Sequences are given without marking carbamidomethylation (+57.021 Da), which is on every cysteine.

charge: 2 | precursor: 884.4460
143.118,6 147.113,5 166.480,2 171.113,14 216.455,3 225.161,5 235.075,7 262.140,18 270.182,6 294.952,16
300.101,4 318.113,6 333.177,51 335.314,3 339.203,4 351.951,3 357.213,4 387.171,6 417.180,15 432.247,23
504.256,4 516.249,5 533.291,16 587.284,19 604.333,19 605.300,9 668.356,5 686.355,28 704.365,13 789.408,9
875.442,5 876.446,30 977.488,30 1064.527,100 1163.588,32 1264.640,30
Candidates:
  AVVSM[+15.9949]TVSTSNAATVADK (0.99)
Elemental formula: C72H126N20O29S
Backbone bonds with an ion: 15 of 17
Marked peaks: a2 (143.118), y1 (147.113), b2 (171.113), int SM[+15.9949] (235.075), y2 (262.140), b3 (270.182), y3 (333.177), b4-18 (339.203), b4 (357.213), y4 (432.247), b5 (504.256), y5 (533.291), b6-18 (587.284), y6 (604.333), b6 (605.300), b7-18 (686.355), b7 (704.365), y8 (789.408), prec-18^2+ (875.442), y9 (876.446), y10 (977.488), y11 (1064.527), y12 (1163.588), y13 (1264.640)

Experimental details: The material is from Homo sapiens. Enzymatic digestion was performed using trypsin. Ion dissociation was performed by HCD.